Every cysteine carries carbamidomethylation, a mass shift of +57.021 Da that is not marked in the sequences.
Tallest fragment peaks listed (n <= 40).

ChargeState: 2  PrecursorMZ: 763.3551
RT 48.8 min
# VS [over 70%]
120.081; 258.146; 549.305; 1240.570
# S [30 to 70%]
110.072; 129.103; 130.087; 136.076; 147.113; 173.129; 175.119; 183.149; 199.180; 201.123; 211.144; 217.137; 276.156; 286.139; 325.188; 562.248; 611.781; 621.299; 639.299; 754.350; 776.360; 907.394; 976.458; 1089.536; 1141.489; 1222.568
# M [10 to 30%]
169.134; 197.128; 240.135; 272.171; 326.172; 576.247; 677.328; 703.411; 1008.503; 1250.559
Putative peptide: GDIVSFMHSFEEK
Est. probability: 99%
Runners-up: none found
Explained intensity: 59% | Taxon: Homo sapiens
Fragment assignments:
110.072,imm(H)
120.081,imm(F)
129.103,y1-H2O
130.087,y1-NH3
147.113,y1
258.146,a3
276.156,y2
286.139,b3
562.248,y9-H2O 2+
611.781,y10-H2O 2+
621.299,y5-H2O
639.299,y5
677.328,y11 2+
754.350,precursor-H2O 2+
776.360,y6
907.394,y7
1141.489,y9
1222.568,y10-H2O
1240.570,y10
1250.559,b11

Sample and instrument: Sample species: Homo sapiens. Precursors were fragmented using HCD.